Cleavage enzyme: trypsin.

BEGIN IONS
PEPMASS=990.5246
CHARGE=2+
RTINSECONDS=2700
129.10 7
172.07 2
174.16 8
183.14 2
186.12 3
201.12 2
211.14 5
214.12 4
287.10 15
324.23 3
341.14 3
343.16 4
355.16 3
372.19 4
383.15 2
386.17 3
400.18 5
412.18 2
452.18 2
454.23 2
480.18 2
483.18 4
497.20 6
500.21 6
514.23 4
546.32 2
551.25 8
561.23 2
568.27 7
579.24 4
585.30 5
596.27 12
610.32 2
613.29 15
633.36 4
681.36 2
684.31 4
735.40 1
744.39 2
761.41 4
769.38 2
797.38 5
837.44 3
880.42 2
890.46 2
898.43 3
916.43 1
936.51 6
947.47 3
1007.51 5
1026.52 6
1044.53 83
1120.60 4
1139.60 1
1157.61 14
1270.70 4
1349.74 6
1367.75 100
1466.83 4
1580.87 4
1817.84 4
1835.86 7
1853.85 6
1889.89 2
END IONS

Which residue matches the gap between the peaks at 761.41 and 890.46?
The spacing comes out at 129.05. That corresponds to glutamate (E), residue mass 129.04.

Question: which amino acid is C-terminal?
The residue is lysine (K).

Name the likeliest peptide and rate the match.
{"GNDINVPLLPGEQSGQLTK": "99%"}

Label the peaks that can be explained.
129.10	y1-H2O
172.07	b2
186.12	internal-NV-CO
214.12	internal-NV
287.10	b3
324.23	internal-PLL
343.16	internal-NDI
372.19	a4
383.15	b4-NH3
400.18	b4
412.18	internal-PGEQ
497.20	b5-NH3
514.23	b5
546.32	y5
585.30	a6
596.27	b6-NH3
613.29	b6
633.36	y6
744.39	y7-NH3
761.41	y7
890.46	y8
936.51	b9
947.47	y9
1026.52	y10-H2O
1044.53	y10
1139.60	y11-H2O
1157.61	y11
1270.70	y12
1349.74	y13-H2O
1367.75	y13
1466.83	y14
1580.87	y15